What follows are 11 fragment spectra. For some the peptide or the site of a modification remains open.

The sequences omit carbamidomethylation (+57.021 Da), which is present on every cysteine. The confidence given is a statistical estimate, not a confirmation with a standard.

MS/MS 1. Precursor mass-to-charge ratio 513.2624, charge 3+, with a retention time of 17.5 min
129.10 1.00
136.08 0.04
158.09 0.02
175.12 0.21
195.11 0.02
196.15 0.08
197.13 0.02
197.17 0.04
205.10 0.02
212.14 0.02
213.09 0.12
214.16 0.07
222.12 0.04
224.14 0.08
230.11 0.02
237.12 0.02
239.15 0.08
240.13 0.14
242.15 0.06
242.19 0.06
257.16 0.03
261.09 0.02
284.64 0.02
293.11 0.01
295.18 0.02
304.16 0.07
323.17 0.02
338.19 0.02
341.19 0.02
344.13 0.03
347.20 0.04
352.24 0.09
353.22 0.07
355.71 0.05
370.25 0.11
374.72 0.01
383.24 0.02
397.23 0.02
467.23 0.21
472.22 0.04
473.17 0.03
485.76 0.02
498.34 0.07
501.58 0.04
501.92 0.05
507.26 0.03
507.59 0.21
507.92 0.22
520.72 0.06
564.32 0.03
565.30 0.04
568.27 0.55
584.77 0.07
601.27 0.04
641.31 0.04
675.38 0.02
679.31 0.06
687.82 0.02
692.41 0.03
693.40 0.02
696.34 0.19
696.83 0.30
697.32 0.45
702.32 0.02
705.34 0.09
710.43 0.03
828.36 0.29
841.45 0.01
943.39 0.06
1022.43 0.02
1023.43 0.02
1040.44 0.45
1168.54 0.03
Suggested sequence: KQIKPDMETYER (99%)
Modified residues: none
Measured neutral mass: 1536.765 Da
Interpreted peaks:
y1: 175.12
y2: 304.16
y3: 467.23
y4: 568.27
y4++: 284.64
y5: 697.32
y6: 828.36
y7: 943.39
y8: 1040.44
y8++: 520.72
y9: 1168.54
y9++: 584.77
y10++: 641.31
y11++: 705.34
b2: 257.16
b3: 370.25
b4: 498.34
b6: 710.43
b6++: 355.71
b8++: 485.76
y1-NH3: 158.09
y5-H2O: 679.31
y8-H2O: 1022.43
y11-H2O++: 696.34
y11-NH3++: 696.83
b2-H2O: 239.15
b2-NH3: 240.13
b3-H2O: 352.24
b3-NH3: 353.22
b6-H2O: 692.41
b6-NH3++: 347.20
p-H2O+++: 507.26
p-NH3+++: 507.59
int. PD: 213.09
int. QI-CO: 214.16
int. QI: 242.15
int. IK: 242.19
int. ME: 261.09
int. YE: 293.11
int. KPD: 341.19
int. PDM: 344.13
int. KPDM: 472.22
int. PDME: 473.17
immonium Y: 136.08
p-NH3+++ isotope: 507.92
y8-H2O isotope: 1023.43

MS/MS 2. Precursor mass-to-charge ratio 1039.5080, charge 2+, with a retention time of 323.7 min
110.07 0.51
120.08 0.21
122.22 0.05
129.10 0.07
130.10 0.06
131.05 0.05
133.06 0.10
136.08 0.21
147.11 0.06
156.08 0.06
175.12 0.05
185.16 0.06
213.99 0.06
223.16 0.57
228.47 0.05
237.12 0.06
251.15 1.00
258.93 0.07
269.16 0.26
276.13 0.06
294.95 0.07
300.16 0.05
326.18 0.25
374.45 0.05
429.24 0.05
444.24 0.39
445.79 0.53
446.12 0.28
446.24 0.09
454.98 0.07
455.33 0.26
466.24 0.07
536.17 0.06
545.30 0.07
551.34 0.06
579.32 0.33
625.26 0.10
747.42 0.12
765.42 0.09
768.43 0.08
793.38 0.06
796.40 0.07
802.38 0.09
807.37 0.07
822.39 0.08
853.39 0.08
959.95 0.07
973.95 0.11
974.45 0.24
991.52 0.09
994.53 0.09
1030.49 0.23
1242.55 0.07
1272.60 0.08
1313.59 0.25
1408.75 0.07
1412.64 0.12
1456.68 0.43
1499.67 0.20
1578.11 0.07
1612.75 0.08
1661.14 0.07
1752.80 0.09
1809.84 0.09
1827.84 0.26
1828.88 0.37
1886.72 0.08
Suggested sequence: HISQISVAEDDDESLLGHL (99%)
Modified residues: none
Measured neutral mass: 2077.001 Da
Interpreted peaks:
y2: 269.16
y3: 326.18
y7: 768.43
y11: 1242.55
y12: 1313.59
y13: 1412.64
y14: 1499.67
y15: 1612.75
y17: 1827.84
b2: 251.15
b4: 466.24
b5: 579.32
b7: 765.42
b16: 1752.80
b17: 1809.84
b18++: 973.95
b7-H2O: 747.42
a2: 223.16
p-H2O++: 1030.49
immonium H: 110.07
b18++ isotope: 974.45

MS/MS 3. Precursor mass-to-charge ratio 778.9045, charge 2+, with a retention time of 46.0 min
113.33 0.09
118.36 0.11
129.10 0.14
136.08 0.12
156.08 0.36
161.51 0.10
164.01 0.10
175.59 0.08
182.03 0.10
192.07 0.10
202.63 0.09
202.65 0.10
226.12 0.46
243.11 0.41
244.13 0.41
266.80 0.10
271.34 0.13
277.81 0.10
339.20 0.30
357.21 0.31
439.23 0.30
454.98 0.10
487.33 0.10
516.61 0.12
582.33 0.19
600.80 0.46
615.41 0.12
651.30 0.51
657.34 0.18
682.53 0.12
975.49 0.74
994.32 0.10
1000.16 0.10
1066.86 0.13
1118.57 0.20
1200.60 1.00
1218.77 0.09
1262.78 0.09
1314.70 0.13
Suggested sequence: DKLPQPVQPDPVSH (99%)
Modified residues: none
Measured neutral mass: 1555.794 Da
Interpreted peaks:
y1: 156.08
y2: 243.11
y4: 439.23
y9: 975.49
y11: 1200.60
y11++: 600.80
y12++: 657.34
b2: 244.13
b3: 357.21
b5: 582.33
b12: 1314.70
b2-H2O: 226.12
b3-H2O: 339.20

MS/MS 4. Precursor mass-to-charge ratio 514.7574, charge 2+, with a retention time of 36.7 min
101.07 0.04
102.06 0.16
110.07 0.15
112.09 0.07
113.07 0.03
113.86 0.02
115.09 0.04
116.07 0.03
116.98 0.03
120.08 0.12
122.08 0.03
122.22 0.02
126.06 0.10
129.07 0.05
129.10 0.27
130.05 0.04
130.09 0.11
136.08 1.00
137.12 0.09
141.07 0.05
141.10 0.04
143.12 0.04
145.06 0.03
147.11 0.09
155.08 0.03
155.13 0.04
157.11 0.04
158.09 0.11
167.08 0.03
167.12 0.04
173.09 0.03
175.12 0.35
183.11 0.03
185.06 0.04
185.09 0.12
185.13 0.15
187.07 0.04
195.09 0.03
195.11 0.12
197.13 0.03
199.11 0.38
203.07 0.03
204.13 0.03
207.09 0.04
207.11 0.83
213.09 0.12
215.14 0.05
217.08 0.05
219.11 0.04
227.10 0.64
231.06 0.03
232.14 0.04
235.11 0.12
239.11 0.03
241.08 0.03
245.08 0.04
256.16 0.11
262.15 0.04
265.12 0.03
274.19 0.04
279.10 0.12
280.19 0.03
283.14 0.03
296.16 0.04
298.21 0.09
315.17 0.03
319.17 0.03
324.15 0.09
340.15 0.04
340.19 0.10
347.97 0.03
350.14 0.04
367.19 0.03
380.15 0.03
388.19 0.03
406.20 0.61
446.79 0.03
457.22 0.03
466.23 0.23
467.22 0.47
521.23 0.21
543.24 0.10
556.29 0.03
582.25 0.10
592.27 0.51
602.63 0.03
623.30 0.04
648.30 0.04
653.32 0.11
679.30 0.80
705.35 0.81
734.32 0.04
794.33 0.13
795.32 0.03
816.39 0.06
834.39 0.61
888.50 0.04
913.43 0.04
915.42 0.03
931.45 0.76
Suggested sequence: PPELADSSGR (99%)
Modified residues: none
Measured neutral mass: 1027.500 Da
Interpreted peaks:
y1: 175.12
y2: 232.14
y3: 319.17
y4: 406.20
y5: 521.23
y6: 592.27
y7: 705.35
y8: 834.39
y9: 931.45
y9++: 466.23
b2: 195.11
b3: 324.15
b6: 623.30
y1-H2O: 157.11
y1-NH3: 158.09
y4-H2O: 388.19
y8-H2O: 816.39
y9-H2O: 913.43
y9-H2O++: 457.22
a2: 167.12
a3: 296.16
int. PEL: 340.19
immonium E: 102.06
immonium R-NH3: 112.09

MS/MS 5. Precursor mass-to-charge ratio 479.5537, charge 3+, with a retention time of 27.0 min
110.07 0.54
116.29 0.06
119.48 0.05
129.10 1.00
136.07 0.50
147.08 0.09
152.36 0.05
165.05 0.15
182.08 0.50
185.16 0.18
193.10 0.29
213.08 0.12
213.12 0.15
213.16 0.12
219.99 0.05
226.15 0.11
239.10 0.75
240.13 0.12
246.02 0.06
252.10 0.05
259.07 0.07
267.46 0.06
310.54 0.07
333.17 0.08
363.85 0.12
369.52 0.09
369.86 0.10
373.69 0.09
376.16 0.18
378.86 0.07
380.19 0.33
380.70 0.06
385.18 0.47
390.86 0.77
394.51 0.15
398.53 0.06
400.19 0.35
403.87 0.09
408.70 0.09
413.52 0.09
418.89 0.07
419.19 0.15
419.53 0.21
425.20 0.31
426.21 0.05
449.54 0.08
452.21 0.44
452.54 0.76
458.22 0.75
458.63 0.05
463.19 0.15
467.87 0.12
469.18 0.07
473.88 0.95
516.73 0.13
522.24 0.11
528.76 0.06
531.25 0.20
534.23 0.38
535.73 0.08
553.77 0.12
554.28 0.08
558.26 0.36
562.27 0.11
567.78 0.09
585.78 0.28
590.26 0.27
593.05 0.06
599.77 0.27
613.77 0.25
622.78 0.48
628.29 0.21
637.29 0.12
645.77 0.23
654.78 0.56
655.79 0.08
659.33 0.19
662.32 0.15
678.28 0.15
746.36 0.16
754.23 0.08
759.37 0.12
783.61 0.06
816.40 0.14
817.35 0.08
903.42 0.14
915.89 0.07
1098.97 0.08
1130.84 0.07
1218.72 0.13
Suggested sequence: KEM[+15.9949]ESGPKASHGY (99%)
Modified residues: oxidation on M3
Measured neutral mass: 1435.639 Da
Interpreted peaks:
y1: 182.08
y2: 239.10
y3: 376.16
y4: 463.19
y6: 662.32
y7: 759.37
y7++: 380.19
y8: 816.40
y8++: 408.70
y10++: 516.73
y11++: 590.26
y12++: 654.78
b4: 534.23
b6: 678.28
b8: 903.42
b8++: 452.21
b10++: 531.25
b11++: 599.77
b12++: 628.29
y8-NH3++: 400.19
y11-CH4SO++: 558.26
y12-CH4SO++: 622.78
y12-H2O++: 645.77
b2-H2O: 240.13
b10-H2O++: 522.24
p-CH4SO+++: 458.22
p-NH3+++: 473.88
int. PK: 226.15
immonium H: 110.07
immonium Y: 136.07

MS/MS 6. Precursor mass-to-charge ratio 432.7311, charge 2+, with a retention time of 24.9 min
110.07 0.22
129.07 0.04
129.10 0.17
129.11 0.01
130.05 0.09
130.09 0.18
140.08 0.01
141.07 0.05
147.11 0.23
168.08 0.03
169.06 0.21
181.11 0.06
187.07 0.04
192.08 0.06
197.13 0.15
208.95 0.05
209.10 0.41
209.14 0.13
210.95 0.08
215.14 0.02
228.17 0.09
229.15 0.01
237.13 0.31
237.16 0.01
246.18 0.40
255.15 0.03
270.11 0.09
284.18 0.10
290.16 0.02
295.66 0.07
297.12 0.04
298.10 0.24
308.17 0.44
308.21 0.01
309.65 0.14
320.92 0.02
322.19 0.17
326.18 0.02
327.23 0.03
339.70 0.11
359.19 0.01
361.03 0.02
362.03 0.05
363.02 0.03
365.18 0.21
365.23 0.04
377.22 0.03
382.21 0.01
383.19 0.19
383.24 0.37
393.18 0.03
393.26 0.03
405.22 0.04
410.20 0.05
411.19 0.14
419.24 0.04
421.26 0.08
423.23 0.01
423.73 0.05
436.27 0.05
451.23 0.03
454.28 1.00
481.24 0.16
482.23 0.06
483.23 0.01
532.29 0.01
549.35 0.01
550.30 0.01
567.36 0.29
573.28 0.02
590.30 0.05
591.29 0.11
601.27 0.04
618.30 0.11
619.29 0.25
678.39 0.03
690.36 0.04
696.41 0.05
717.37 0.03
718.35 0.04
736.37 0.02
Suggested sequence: [-17.0265]-QGEIAHVK (99%)
Modified residues: cyclisation to pyroglutamate on the N-terminus
Measured neutral mass: 863.448 Da
Interpreted peaks:
y1: 147.11
y2: 246.18
y3: 383.24
y4: 454.28
y5: 567.36
y5++: 284.18
y6: 696.41
y7++: 377.22
b2: 169.06
b3: 298.10
b4: 411.19
b6: 619.29
b7: 718.35
y1-H2O: 129.10
y1-NH3: 130.09
y2-H2O: 228.17
y2-NH3: 229.15
y3-H2O: 365.23
y4-H2O: 436.27
y6-H2O: 678.39
y6-H2O++: 339.70
b4-H2O: 393.18
b6-H2O: 601.27
a2: 141.07
a3: 270.11
a4: 383.19
a6: 591.29
a7: 690.36
p-H2O++: 423.73
int. AH-CO: 181.11
int. GE: 187.07
int. AH: 209.10
int. HV-CO: 209.14
int. HV: 237.13
int. AHV: 308.17
int. IAH: 322.19
int. IAHV: 421.26
int. EIAH: 451.23
immonium H: 110.07

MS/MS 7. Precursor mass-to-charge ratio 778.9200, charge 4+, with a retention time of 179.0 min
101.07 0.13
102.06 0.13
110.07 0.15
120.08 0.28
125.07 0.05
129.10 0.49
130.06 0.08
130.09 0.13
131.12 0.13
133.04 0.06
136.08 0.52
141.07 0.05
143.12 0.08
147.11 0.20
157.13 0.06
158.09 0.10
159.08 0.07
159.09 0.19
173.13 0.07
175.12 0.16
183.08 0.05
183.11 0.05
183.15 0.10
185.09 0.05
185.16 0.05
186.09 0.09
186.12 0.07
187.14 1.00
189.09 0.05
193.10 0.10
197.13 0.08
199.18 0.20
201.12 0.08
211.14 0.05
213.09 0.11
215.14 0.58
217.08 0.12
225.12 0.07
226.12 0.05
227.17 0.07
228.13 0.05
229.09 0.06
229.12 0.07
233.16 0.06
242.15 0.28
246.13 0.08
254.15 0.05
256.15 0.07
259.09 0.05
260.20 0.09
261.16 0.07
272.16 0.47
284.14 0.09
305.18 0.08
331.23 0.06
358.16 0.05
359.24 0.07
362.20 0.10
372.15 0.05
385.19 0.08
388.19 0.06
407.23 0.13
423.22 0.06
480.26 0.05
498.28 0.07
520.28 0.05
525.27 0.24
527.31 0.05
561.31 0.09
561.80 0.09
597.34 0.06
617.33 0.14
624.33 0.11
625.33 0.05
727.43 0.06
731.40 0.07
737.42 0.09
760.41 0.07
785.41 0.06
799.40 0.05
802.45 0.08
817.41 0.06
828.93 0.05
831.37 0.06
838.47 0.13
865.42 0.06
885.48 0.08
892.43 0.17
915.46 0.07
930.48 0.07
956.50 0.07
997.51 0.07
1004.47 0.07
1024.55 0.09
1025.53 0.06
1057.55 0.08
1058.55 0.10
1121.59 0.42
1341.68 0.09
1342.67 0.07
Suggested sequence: DQ[+0.9840]IEKLTKHLPPRTIGYPWTLVYGTGK (80%); alternatively DQIEKLTKHLPPRTIGYPWTLVYGTGK selected as M+1 (10%)
The 1 Da shift has two readings: isotope or deamidation.
Measured neutral mass: 3111.651 Da
Interpreted peaks (first sequence):
y1: 147.11
y3: 305.18
y4: 362.20
y5: 525.27
y6: 624.33
y7: 737.42
y8: 838.47
y9: 1024.55
y10: 1121.59
y10++: 561.31
y12: 1341.68
b3: 358.16
y1-H2O: 129.10
y1-NH3: 130.09
y2-H2O: 186.12
a2: 217.08
int. TIG-H2O: 254.15
int. TIG: 272.16
int. PWT: 385.19
int. PWTLV: 597.34
immonium E: 102.06
immonium H: 110.07
immonium Y: 136.08
immonium W: 159.09

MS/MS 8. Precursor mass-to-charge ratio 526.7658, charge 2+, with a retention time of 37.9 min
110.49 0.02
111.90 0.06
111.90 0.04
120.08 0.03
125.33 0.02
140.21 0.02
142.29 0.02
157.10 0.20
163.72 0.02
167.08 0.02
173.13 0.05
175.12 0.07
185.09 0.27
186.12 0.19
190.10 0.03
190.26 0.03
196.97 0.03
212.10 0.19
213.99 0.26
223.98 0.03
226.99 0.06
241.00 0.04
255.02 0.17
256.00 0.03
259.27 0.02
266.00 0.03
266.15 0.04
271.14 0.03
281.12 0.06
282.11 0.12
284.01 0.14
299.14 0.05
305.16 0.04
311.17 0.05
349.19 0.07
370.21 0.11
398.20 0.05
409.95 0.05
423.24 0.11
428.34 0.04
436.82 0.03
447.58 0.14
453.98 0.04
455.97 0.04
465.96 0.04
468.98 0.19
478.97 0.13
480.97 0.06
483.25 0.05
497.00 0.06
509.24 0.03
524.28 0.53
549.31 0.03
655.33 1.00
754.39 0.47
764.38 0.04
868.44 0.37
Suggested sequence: SPNVMTTFR (99%)
Modified residues: none
Measured neutral mass: 1051.517 Da
Interpreted peaks:
y1: 175.12
y3: 423.24
y4: 524.28
y5: 655.33
y6: 754.39
y7: 868.44
y8++: 483.25
b2: 185.09
b3: 299.14
b4: 398.20
y2-NH3: 305.16
b2-H2O: 167.08
b3-H2O: 281.12
b3-NH3: 282.11
a2: 157.10
a3: 271.14
a4: 370.21
int. PN: 212.10
int. PNV: 311.17
immonium F: 120.08

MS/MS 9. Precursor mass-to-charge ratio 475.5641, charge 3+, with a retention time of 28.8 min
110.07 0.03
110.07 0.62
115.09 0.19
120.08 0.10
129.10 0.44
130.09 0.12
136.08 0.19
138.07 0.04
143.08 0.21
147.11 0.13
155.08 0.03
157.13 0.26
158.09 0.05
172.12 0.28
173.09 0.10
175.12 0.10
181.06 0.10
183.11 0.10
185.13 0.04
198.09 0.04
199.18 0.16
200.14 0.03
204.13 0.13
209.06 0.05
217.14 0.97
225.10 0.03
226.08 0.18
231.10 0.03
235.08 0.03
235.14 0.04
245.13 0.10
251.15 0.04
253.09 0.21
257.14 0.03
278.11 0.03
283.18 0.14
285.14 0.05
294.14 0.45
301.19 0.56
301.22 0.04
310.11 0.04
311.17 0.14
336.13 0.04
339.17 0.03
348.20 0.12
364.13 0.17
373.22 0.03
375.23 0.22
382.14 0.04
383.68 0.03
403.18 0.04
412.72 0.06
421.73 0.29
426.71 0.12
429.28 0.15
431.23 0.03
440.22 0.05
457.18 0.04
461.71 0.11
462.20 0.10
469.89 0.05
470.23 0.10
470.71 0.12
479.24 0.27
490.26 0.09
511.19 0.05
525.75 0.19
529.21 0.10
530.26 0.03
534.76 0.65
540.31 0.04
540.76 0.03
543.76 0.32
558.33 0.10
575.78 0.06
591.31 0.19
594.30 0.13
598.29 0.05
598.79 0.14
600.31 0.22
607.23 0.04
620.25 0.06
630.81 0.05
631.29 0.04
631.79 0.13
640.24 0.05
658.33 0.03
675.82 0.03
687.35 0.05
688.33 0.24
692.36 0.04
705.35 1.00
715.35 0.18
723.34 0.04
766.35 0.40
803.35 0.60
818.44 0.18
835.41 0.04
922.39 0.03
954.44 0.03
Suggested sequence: [-17.0265]-QNIEDHFEKPGK (99%)
Modified residues: cyclisation to pyroglutamate on the N-terminus
Measured neutral mass: 1423.670 Da
Interpreted peaks:
y1: 147.11
y2: 204.13
y3: 301.19
y4: 429.28
y5: 558.33
y7++: 421.73
y8++: 479.24
y9++: 543.76
y10++: 600.31
b2: 226.08
b3: 339.17
y1-H2O: 129.10
y1-NH3: 130.09
y3-H2O: 283.18
y5-H2O: 540.31
y7-H2O++: 412.72
y8-H2O++: 470.23
y9-H2O++: 534.76
y10-H2O++: 591.31
b2-NH3: 209.06
a2: 198.09
a3: 311.17
p-NH3+++: 469.89
int. EDH-H2O: 364.13
int. EDH: 382.14
int. EDHF: 529.21
immonium H: 110.07
immonium F: 120.08

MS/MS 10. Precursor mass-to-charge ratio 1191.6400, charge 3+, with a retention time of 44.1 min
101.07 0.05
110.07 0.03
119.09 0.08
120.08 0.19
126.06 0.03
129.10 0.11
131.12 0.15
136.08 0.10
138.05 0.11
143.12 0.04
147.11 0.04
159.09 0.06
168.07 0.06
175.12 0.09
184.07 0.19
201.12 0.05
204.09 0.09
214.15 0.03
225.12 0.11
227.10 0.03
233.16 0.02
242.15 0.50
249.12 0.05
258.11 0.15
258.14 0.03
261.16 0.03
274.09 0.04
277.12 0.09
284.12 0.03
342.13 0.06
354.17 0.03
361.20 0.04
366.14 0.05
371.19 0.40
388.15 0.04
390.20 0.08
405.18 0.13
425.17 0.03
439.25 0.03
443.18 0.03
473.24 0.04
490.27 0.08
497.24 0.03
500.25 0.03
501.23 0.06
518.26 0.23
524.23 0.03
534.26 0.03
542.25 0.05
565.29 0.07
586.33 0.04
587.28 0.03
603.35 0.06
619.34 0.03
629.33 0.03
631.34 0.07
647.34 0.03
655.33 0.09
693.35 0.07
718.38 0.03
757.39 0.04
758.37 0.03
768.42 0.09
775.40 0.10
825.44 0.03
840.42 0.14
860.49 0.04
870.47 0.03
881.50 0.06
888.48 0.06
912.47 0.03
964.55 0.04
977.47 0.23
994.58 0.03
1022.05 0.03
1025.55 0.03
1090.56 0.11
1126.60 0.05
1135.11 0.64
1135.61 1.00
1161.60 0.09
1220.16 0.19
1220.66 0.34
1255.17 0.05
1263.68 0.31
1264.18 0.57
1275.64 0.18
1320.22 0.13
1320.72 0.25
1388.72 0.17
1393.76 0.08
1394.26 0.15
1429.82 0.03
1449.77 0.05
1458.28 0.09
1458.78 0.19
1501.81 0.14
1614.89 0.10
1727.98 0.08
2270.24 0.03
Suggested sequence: TEGKIQEFLSGLPEDTVLLLLNAIHFQGFWR selected as M+1 (90%)
Modified residues: none
Measured neutral mass: 3571.898 Da (M+1 peak)
Interpreted peaks:
y1: 175.12
y2: 361.20
y4: 565.29
y5: 693.35
y6: 840.42
y7: 977.47
y8: 1090.56
y9: 1161.60
y10: 1275.64
y11: 1388.72
y12: 1501.81
y13: 1614.89
y14: 1727.98
y16++: 964.55
y17++: 1022.05
y19++: 1135.11
y21++: 1220.16
y22++: 1263.68
y23++: 1320.22
y24++: 1393.76
y25++: 1458.28
y19-NH3++: 1126.60
y22-NH3++: 1255.17
y25-NH3++: 1449.77
int. LSG: 258.14
int. PED: 342.13
int. IQE: 371.19
int. EFL: 390.20
int. QEF: 405.18
int. PEDT: 443.18
int. IQEF: 518.26
int. PEDTV: 542.25
int. PEDTVL: 655.33
immonium Q: 101.07
immonium H: 110.07
immonium F: 120.08
immonium W: 159.09
y19++ isotope: 1135.61
y21++ isotope: 1220.66
y22++ isotope: 1264.18
y23++ isotope: 1320.72
y24++ isotope: 1394.26
y25++ isotope: 1458.78

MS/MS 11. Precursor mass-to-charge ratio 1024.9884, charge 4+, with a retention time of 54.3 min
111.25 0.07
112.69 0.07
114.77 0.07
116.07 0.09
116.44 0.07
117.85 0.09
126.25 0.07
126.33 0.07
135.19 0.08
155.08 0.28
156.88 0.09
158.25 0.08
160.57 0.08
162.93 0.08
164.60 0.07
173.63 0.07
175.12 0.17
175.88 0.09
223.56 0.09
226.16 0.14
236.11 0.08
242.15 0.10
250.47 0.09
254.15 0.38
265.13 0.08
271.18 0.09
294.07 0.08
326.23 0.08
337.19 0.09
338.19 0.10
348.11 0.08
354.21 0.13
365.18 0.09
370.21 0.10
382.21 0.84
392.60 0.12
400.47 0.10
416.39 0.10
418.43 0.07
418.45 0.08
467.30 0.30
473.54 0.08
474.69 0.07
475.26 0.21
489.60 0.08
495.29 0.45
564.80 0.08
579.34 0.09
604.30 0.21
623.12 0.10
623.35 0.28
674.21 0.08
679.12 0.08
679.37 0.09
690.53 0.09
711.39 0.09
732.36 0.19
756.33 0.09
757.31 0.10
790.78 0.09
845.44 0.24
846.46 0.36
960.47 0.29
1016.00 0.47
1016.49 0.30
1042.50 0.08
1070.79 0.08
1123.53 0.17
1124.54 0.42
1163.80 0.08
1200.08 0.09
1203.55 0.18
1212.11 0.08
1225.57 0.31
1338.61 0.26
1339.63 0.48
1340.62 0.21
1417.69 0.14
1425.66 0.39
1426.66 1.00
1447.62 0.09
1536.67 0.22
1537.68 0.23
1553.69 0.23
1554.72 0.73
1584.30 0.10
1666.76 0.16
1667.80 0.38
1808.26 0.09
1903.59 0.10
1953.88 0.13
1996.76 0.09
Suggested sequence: MDTLFNTKFEGEPATHTQPGVQLQSNTYDLQESNVR selected as M+1 (70%); alternatively MDTLFN[+0.9840]TKFEGEPATHTQPGVQLQSNTYDLQESNVR (5%); alternatively MDTLFNTKFEGEPATHTQPGVQLQ[+0.9840]SNTYDLQESNVR (5%)
Measured neutral mass: 4095.924 Da (M+1 peak)
Interpreted peaks (first sequence):
y1: 175.12
y4: 475.26
y5: 604.30
y6: 732.36
y7: 845.44
y8: 960.47
y9: 1123.53
y11: 1338.61
y12: 1425.66
y13: 1553.69
y13-NH3: 1536.67
y18-NH3++: 1016.00
y26-NH3++: 1426.66
int. PGV: 254.15
int. QLQ: 370.21
int. QPGV: 382.21
int. PGVQL: 495.29
int. PGVQLQ: 623.35
y7 isotope: 846.46
y9 isotope: 1124.54
y13-NH3 isotope: 1537.68

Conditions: Species of origin: Homo sapiens. Tandem mass spectra were obtained by HCD.